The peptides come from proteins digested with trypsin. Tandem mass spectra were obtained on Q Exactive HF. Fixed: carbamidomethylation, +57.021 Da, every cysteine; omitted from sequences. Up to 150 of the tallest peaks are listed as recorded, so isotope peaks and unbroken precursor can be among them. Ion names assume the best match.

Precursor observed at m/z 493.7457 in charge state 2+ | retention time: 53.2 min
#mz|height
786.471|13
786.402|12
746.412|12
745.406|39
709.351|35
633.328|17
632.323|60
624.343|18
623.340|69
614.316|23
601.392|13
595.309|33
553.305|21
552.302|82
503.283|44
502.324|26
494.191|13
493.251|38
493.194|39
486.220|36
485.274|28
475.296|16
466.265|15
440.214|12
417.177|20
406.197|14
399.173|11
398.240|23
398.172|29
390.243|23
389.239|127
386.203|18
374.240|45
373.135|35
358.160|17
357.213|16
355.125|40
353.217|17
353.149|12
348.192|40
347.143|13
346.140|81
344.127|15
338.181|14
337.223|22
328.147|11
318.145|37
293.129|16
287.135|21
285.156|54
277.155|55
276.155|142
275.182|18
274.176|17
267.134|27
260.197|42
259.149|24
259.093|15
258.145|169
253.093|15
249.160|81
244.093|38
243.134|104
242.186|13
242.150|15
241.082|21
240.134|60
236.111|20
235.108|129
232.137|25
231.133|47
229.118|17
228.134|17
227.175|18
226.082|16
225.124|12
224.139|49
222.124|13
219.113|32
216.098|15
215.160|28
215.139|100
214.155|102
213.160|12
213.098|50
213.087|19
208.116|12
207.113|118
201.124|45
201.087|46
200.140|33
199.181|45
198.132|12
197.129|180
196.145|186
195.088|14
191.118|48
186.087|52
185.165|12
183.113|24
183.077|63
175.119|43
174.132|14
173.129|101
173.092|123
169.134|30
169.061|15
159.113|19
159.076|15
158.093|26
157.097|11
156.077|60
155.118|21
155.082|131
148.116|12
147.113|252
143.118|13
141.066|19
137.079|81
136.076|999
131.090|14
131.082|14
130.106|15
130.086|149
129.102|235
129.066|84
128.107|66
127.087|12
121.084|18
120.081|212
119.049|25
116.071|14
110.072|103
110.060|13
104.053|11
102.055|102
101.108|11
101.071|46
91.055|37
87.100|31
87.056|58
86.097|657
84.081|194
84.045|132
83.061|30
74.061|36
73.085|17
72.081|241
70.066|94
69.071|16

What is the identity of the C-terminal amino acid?
K = lysine.

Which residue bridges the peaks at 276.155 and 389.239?
A difference of 113.084 is observed; it matches leucine or isoleucine (L/I), residue mass 113.084.

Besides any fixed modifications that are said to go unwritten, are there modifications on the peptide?
None to report.

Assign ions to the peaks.
147.113 y1, 276.155 y2, 389.239 y3, 552.302 y4, 623.340 y5, 786.402 y6, 201.087 b2, 129.102 y1-H2O, 130.086 y1-NH3, 258.145 y2-H2O, 183.077 b2-H2O, 346.140 b3-H2O, 417.177 b4-H2O, 102.055 a1, 173.092 a2, 348.192 int(AYL), 398.172 int(YAY), 406.197 int(YLE), 84.045 imm E-H2O, 84.081 imm K-NH3, 86.097 imm L/I, 101.108 imm K, 136.076 imm Y, 87.100 imm L/I M+1, 130.106 y1-H2O M+1, 131.090 y1-NH3 M+1, 137.079 imm Y M+1, 148.116 y1 M+1, 259.149 y2-H2O M+1, 347.143 b3-H2O M+1, 390.243 y3 M+1, 399.173 int(YAY) M+1, 553.305 y4 M+1, 624.343 y5 M+1

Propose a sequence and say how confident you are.
EAYAYLEK 99%

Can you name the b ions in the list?
b2.